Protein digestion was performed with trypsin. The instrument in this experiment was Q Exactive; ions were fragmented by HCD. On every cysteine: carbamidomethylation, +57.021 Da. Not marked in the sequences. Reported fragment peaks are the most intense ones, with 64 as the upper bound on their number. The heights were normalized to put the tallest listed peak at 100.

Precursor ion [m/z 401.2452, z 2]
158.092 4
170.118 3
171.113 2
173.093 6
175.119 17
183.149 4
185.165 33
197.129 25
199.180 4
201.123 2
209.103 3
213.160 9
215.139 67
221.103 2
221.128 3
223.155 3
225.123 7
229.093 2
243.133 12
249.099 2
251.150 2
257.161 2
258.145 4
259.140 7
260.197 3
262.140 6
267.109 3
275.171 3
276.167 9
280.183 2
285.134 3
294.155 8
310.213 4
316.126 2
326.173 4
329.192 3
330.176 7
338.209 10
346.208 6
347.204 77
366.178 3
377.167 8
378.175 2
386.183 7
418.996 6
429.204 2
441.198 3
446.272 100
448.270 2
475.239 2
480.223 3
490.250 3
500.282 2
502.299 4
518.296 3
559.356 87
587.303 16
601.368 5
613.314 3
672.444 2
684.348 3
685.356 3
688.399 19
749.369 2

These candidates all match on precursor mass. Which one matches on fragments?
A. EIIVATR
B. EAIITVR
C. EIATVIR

Best fit: A
b and y ions matched in the spectrum: 8 for A, 2 for B and 5 for C.

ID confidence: almost certain, 99%
Marked peaks: 158.09 [y1-NH3], 171.11 [int VA], 173.09 [int AT], 175.12 [y1], 215.14 [a2], 225.12 [b2-H2O], 243.13 [b2], 259.14 [y2-NH3], 276.17 [y2], 280.18 [y5++], 329.19 [y3-H2O], 330.18 [y3-NH3], 338.21 [b3-H2O], 347.20 [y3], 446.27 [y4], 559.36 [y5], 672.44 [y6]
Another precursor seems to contribute: VIPIDDK, charge 2, m/z 400.23; its peaks: 213.16 [b2], 262.14 [y2], 310.21 [b3], 377.17 [y3], 490.25 [y4], 587.30 [y5]